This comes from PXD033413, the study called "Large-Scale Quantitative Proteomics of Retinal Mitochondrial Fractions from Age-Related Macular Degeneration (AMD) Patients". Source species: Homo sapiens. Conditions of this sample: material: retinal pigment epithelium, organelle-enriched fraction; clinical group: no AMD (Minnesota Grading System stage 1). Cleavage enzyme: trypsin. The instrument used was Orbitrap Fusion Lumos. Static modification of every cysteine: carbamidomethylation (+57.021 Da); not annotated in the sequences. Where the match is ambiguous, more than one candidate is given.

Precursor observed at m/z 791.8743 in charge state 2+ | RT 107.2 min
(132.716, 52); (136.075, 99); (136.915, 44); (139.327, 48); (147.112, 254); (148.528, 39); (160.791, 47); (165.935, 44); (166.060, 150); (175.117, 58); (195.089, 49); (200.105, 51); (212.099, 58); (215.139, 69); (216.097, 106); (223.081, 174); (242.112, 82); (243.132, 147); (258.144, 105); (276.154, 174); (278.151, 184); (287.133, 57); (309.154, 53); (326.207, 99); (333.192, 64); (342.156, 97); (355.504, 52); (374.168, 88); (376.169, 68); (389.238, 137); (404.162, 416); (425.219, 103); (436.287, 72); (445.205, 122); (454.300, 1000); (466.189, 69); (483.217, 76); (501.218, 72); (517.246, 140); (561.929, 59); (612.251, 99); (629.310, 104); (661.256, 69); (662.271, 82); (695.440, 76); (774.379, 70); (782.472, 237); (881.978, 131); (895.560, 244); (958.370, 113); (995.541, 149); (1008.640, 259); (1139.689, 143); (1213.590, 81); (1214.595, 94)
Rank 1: (fo)-HGFNQQTLGFFMK 90%
Formula: C73H103N19O19S | From protein: CAAX prenyl protease 1 homolog (ZMPSTE24, O75844) | Residues: 153-165 | Organism: Homo sapiens | Neutral mass: 1581.734 Da | Order not fixed by the main ion series: N4-Q5, Q6-L8, G9-F10
Peak labels:
- 147.112: y1
- 278.151: y2
- 425.219: y3
- 629.310: y5
- 1213.590: y10
- 166.060: b1
- 223.081: b2
- 612.251: b5
- 342.156: a3
- 1214.595: y10 isotope